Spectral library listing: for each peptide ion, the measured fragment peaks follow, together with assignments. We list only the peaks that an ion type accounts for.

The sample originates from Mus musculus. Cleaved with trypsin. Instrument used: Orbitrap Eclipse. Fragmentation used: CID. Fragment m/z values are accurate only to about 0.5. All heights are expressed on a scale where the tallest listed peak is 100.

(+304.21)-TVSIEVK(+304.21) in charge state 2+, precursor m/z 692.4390
406.32 [56] = b1
451.38 [86] = y1
477.41 [10] = a2
487.43 [16] = b2-H2O
505.40 [56] = b2
506.59 [3] = b2 M+1
550.48 [73] = y2
574.43 [13] = b3-H2O
592.43 [52] = b3
661.53 [14] = y3-H2O
679.40 [69] = y3
683.48 [85] = precursor-H2O²⁺
705.52 [24] = b4
792.55 [41] = y4
834.50 [96] = b5
835.38 [10] = b5 M+1
879.55 [100] = y5
880.54 [8] = y5 M+1
905.57 [12] = a6
933.51 [81] = b6
978.61 [88] = y6
979.52 [8] = y6 M+1
Estimated confidence: almost certain

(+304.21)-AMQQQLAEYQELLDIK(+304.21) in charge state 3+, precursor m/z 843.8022
376.40 [3] = b1
451.36 [76] = y1
564.38 [27] = y2
565.24 [4] = y2 M+1
602.85 [8] = b8²⁺
635.30 [2] = b3
679.55 [32] = y3
684.34 [7] = b9²⁺
748.43 [4] = b10²⁺
774.50 [4] = y4-H2O
792.53 [15] = y4
793.56 [4] = y4 M+1
813.08 [100] = b11²⁺
869.61 [78] = b12²⁺
891.44 [11] = b5
892.25 [2] = b5 M+1
905.63 [8] = y5
926.14 [84] = b13²⁺
983.58 [87] = b14²⁺
1004.49 [18] = b6
1005.54 [1] = b6 M+1
1034.72 [5] = y6
1040.18 [91] = b15²⁺
1075.57 [20] = b7
1076.40 [4] = b7 M+1
1162.66 [2] = y7
1204.68 [24] = b8
1205.77 [2] = b8 M+1
1367.75 [13] = b9
1368.73 [4] = b9 M+1
1495.74 [4] = b10
Estimated confidence: almost certain

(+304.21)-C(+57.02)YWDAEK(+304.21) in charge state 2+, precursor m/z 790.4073
437.37 [3] = a1
451.37 [17] = y1
465.31 [13] = b1
580.38 [8] = y2
600.24 [4] = a2
628.36 [11] = b2
629.18 [1] = b2 M+1
651.39 [100] = y3
766.37 [11] = y4
767.33 [4] = y4 M+1
781.45 [10] = precursor-H2O²⁺
814.52 [5] = b3
929.46 [56] = b4
930.55 [4] = b4 M+1
952.46 [14] = y5
1000.43 [11] = b5
1115.50 [20] = y6
1116.51 [2] = y6 M+1
1129.56 [20] = b6
Estimated confidence: almost certain

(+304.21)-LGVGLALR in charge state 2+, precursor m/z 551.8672
175.14 [33] = y1
271.18 [14] = y2-NH3
390.41 [18] = a1
418.40 [49] = b1
529.40 [23] = y5
574.49 [20] = b3
631.58 [31] = b4
685.48 [75] = y7
744.58 [48] = b5
815.60 [100] = b6
928.62 [73] = b7
Estimated confidence: highly likely
Close rivals: (+304.21)-IGGLVALR - less likely

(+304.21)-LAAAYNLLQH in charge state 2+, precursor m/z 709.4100
267.14 [12] = y2-NH3
284.17 [5] = y2
418.23 [8] = b1
489.32 [5] = b2
560.38 [12] = b3
624.50 [11] = y5
631.48 [33] = b4
632.49 [3] = b4 M+1
700.70 [32] = precursor-H2O²⁺
766.48 [8] = a5
794.50 [18] = b5
858.43 [6] = y7
908.57 [40] = b6
909.52 [5] = b6 M+1
983.50 [18] = y9-NH3
984.40 [14] = y9-NH3 M+1
993.60 [3] = a7
1000.49 [15] = y9
1021.61 [57] = b7
1022.66 [3] = b7 M+1
1134.70 [97] = b8
1245.75 [5] = b9-NH3
1262.72 [100] = b9
1263.76 [12] = b9 M+1
Estimated confidence: almost certain